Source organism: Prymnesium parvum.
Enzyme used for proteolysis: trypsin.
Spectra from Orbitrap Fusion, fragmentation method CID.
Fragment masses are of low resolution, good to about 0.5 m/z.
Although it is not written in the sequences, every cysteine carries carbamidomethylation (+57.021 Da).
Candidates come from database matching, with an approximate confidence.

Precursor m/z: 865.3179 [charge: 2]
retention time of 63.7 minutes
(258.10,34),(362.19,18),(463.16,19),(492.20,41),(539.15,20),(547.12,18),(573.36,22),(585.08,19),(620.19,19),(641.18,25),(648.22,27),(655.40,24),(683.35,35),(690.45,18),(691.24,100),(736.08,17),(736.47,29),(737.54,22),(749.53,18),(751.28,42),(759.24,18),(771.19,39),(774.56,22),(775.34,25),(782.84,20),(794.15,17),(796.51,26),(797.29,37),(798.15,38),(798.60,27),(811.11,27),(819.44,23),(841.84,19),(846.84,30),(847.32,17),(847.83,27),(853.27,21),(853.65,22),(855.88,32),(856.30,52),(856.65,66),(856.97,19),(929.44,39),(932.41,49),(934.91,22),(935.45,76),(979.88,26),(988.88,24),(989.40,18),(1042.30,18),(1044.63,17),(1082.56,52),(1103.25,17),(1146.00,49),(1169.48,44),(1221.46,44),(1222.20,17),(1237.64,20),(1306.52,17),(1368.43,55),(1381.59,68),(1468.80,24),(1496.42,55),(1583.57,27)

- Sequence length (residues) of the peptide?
  13 amino acid residues.

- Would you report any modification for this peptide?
  Yes, specifically formylation on the N-terminus.

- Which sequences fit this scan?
  (fo)-CCPDSFHCEFQSK
P(correct): 0.90

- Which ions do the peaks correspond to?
  - y(11)++, 691.24
- y(7)+, 935.45
- y(11)+, 1381.59
- parent-H2O++, 856.65
- b(10)+, 1368.43
- b(11)+, 1496.42
- y(8)+, 1082.56
- b(7)+, 932.41
- b(9)+, 1221.46
- y(9)+, 1169.48
- y(12)++, 771.19
- y(6)+, 798.15
- b(5)+, 648.22
- b(12)+, 1583.57
- a(5)+, 620.19
- y(3)+, 362.19